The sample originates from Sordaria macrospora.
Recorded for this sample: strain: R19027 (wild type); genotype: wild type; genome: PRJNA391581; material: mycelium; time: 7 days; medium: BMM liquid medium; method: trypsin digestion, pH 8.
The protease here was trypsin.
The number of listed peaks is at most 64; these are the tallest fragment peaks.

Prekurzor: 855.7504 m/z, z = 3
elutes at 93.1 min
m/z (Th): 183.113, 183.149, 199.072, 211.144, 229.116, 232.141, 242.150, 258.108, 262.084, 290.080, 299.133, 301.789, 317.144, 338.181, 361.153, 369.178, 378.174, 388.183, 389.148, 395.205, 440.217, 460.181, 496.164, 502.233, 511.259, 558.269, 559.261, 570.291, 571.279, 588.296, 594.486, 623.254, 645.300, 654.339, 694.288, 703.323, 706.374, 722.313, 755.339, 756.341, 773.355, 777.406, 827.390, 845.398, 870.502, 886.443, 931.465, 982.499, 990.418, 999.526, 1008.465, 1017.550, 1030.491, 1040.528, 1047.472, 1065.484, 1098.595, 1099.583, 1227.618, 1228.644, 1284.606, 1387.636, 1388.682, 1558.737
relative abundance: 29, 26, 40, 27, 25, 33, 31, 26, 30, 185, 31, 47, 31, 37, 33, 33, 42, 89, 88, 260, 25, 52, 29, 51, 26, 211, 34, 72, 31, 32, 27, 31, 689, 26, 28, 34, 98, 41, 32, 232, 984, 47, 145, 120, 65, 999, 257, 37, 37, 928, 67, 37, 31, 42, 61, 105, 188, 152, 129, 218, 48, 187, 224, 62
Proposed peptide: TSQASIDAAYGLC[+57.0215]EVLLQSYGYR, probability 99%
PTMs: carbamidomethylation on C13
Mass error: +3.0 ppm
Intensity explained: 74%
Backbone bonds with an ion: 16 of 22
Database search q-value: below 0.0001
Species: Sordaria macrospora
Observed mass: 2564.229 Da
Residues the ladder does not order: T1-Q3, S5-I6, L12-C13, Y22-R23
What each peak is: y2 = 338.18; y3 = 395.21; y4 = 558.27; y5 = 645.30; y6 = 773.36; y7 = 886.44; y8 = 999.53; y9 = 1098.60; y10 = 1227.62; b3 = 317.14; b4 = 388.18; b6 = 588.30; b7 = 703.32; b9 = 845.40; b10 = 1008.47; b11 = 1065.48; y3-NH3 = 378.17; y6-H2O = 755.34; y8-NH3 = 982.50; b3-H2O = 299.13; b6-H2O = 570.29; b6-NH3 = 571.28; b8-H2O = 756.34; b9-H2O = 827.39; b11-H2O = 1047.47; ID internal = 229.12; LQ internal = 242.15; DAA internal = 258.11; C[+57.0215]E-CO internal = 262.08; C[+57.0215]E internal = 290.08; C[+57.0215]EV internal = 389.15; LC[+57.0215]EV internal = 502.23